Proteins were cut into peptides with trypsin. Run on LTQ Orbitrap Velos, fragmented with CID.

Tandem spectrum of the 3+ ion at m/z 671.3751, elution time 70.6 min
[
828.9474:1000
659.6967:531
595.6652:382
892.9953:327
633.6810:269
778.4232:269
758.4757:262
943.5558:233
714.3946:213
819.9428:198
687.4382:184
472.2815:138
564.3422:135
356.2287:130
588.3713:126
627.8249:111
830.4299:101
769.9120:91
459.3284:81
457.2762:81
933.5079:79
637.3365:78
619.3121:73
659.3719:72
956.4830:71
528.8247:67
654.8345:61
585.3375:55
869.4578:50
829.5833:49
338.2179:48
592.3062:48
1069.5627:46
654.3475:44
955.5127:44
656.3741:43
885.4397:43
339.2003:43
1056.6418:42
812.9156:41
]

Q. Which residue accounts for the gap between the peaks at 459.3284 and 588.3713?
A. The spacing comes out at 129.0429. That corresponds to glutamate (E), residue mass 129.0426.

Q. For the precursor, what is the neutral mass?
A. In daltons, 2011.103, from (m/z − 1.00728) × 3.

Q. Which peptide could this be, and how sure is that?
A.
1) INKTQANDALNAAVEAIKK: 99%

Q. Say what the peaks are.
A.
338.22	b3-H2O
339.20	b3-NH3
356.23	b3
457.28	b4
459.33	y4
472.28	y9++
528.82	y10++
564.34	y11++
585.34	b5
588.37	y5
592.31	b11++
595.67	y17+++
619.31	b12-NH3++
627.82	b12++
633.68	y18+++
654.83	b13-NH3++
656.37	b6
687.44	y6
714.39	y14++
758.48	y7
769.91	y15-NH3++
778.42	y15++
812.92	b16++
819.94	y16-H2O++
828.95	y16++
869.46	b17++
885.44	b8
893.00	y17++
933.51	b18++
943.56	y9
956.48	b9
1056.64	y10
1069.56	b10